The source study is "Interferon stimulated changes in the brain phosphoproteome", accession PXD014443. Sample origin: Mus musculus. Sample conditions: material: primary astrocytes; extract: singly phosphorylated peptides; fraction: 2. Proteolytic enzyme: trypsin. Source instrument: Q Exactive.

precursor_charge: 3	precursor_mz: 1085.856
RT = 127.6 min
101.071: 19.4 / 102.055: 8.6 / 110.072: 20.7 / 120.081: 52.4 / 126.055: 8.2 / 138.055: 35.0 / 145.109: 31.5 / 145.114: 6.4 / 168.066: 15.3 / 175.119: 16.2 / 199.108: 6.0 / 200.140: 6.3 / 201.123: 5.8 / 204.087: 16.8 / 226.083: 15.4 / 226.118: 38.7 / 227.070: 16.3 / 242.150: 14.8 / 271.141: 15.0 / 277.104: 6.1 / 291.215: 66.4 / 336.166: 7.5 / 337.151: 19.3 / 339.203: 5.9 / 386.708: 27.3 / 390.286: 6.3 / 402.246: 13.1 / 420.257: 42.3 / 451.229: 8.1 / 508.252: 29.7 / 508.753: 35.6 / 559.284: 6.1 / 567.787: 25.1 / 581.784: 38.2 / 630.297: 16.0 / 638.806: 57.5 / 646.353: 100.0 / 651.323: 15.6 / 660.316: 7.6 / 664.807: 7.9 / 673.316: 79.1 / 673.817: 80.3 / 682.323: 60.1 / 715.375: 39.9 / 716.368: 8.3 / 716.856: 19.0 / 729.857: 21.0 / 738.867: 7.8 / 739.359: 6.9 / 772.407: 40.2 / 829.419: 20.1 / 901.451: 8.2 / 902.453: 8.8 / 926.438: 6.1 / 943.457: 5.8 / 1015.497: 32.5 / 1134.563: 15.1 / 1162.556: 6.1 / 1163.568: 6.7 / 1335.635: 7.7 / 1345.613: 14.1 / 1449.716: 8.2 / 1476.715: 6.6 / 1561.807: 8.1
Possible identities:
1) [iTRAQ4plex]-VRQEDENFNSLLQNGVNLNNS[Phospho]PEEK[iTRAQ4plex]	99%
Explained intensity: 72%
Backbone bonds with an ion: 10 of 24
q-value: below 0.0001
From protein: Erbin (Erbin, Q80TH2)
Position in protein: 692-716
Protein's organism: Mus musculus
What each peak is: 101.071 -> imm(Q) | 102.055 -> imm(E) | 120.081 -> imm(F) | 145.109 -> intact tag | 201.123 -> int. SL | 242.150 -> int. LQ | 271.141 -> int. NGV | 291.215 -> y1 | 386.708 -> b5++ | 402.246 -> y2-H2O | 420.257 -> y2 | 451.229 -> b6++ | 508.252 -> b7++ | 508.753 -> b7++ M+1 | 581.784 -> b8++ | 630.297 -> b9-NH3++ | 638.806 -> b9++ | 646.353 -> y4 | 673.316 -> b10-H2O++ | 673.817 -> b10-H2O++ M+1 | 682.323 -> b10++ | 715.375 -> y5-H3PO4 | 729.857 -> b11-H2O++ | 738.867 -> b11++ | 772.407 -> b5 | 829.419 -> y6-H3PO4 | 901.451 -> b6 | 902.453 -> b6 M+1 | 943.457 -> y7-H3PO4 | 1015.497 -> b7 | 1134.563 -> a8 | 1162.556 -> b8 | 1163.568 -> b8 M+1 | 1476.715 -> b11